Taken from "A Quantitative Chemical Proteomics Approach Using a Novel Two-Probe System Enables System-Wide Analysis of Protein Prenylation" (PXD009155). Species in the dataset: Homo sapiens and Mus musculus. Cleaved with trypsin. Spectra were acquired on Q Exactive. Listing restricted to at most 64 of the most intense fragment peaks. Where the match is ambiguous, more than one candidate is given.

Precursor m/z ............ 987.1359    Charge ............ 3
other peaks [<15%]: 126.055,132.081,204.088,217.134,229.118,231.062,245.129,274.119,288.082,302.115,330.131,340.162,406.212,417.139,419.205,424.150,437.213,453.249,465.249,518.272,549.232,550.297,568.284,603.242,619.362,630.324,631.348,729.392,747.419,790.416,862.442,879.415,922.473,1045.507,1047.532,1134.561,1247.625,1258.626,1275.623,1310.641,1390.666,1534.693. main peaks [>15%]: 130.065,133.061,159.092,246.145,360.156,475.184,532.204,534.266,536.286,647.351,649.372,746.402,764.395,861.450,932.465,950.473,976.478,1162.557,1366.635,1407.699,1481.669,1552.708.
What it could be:
  EGIHVLDWPFDDGAPPPNQIVDDWLN 0.90
Mods: none | Calculated monoisotopic mass: 2958.3824 Da | Precursor error: +1.2 ppm | Bonds covered: 11 of 25 | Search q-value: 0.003 | From protein: Protein tyrosine phosphatase type IVA 2 (PTP4A2, Q12974) | Position in protein: 58-83 | Species: Homo sapiens | Precursor neutral mass: 2958.386 Da | Termini: one end was not made by the enzyme
Explained peaks:
133.06 → y1
159.09 → imm(W)
217.13 → int(PF-CO)
229.12 → y2-NH3
231.06 → int(DD)
245.13 → int(PF)
246.15 → y2
274.12 → int(DW-CO)
288.08 → int(DDG)
302.12 → int(DW)
330.13 → int(VDD)
340.16 → int(PNQ)
360.16 → int(PFD)
406.21 → int(PPPN)
417.14 → int(DDW)
419.21 → b4-H2O
437.21 → b4
453.25 → int(PNQI)
465.25 → int(HVLD)
475.18 → int(PFDD)
518.27 → b5-H2O
532.20 → int(PFDDG)
534.27 → int(PPPNQ)
536.29 → b5
550.30 → int(PPNQI)
603.24 → int(PFDDGA)
631.35 → b6-H2O
647.35 → int(PPPNQI)
649.37 → b6
764.40 → b7
932.47 → b8-H2O
950.47 → b8
1047.53 → b9
1310.64 → y11
1390.67 → y12-NH3
1407.70 → y12
1481.67 → b13
1534.69 → b14-H2O
1552.71 → b14